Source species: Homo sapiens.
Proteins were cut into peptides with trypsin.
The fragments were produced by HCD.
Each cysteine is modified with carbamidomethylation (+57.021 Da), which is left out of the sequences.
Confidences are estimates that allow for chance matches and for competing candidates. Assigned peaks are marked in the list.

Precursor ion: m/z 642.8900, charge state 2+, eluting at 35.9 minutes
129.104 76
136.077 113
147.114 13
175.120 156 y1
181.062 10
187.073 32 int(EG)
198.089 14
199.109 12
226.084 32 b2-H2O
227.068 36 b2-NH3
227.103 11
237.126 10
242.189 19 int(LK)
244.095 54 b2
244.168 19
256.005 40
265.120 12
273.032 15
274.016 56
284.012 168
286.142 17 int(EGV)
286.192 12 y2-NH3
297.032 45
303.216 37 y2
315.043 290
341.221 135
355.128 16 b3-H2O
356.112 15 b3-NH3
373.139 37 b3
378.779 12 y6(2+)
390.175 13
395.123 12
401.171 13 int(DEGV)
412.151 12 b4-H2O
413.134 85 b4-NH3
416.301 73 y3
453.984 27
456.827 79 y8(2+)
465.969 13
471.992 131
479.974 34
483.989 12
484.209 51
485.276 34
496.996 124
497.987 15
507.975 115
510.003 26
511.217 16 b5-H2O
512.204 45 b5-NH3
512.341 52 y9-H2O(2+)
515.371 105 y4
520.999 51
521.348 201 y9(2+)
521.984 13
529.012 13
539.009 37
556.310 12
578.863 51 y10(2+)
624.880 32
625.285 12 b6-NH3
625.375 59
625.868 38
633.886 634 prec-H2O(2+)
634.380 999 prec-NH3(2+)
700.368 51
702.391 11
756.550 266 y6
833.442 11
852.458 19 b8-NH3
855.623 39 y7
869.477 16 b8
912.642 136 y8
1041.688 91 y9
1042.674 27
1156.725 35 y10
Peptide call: QDEGVLKVIKR
Match confidence: confident, 99%
PTMs: none
Elemental formula: C56H101N17O17
Calculated mass: 1283.7561 Da
Precursor mass error: +7.2 ppm
Matched intensity: 63%